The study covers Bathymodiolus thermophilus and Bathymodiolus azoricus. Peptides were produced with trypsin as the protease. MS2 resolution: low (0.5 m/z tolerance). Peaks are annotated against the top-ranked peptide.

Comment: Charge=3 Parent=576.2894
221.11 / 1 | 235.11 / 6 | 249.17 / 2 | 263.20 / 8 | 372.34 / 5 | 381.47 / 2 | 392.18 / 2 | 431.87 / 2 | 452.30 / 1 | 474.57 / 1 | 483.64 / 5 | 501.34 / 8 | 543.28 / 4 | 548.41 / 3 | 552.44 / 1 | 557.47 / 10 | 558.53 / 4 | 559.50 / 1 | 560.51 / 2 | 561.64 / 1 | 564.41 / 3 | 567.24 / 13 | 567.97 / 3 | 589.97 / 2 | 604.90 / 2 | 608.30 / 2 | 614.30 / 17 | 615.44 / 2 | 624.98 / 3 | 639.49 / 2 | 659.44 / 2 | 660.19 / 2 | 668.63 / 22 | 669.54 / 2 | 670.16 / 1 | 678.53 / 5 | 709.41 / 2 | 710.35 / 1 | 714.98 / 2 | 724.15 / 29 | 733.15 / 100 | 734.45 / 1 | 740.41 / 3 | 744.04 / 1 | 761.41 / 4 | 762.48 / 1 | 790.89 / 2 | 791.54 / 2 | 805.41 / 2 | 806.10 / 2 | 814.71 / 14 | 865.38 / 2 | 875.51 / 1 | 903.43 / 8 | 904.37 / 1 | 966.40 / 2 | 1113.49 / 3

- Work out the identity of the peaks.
  235.11 [a2], 263.20 [b2], 372.34 [y3], 431.87 [y7++], 501.34 [y4], 548.41 [b9-H2O++], 557.47 [b9++], 608.30 [b5], 624.98 [y10++], 659.44 [y11-H2O++], 668.63 [y11++], 678.53 [b11++], 724.15 [y12-H2O++], 733.15 [y12++], 761.41 [y6], 762.48 [y6 iso1], 805.41 [y13-H2O++], 814.71 [y13++], 865.38 [b7], 966.40 [b8], 1113.49 [b9]

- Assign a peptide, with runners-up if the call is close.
  VYESEKETFLEPQK
How sure: firm, 99%
Also possible: nothing close

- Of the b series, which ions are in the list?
  b2, b5, b7, b8, b9 and b11.

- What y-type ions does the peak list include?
  y3, y4, y6, y7, y10, y11, y12 and y13.

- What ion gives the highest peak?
  The signal at m/z 733.15 is annotated y12++: the last 12 residues (ESEKETFLEPQK), charge 2+.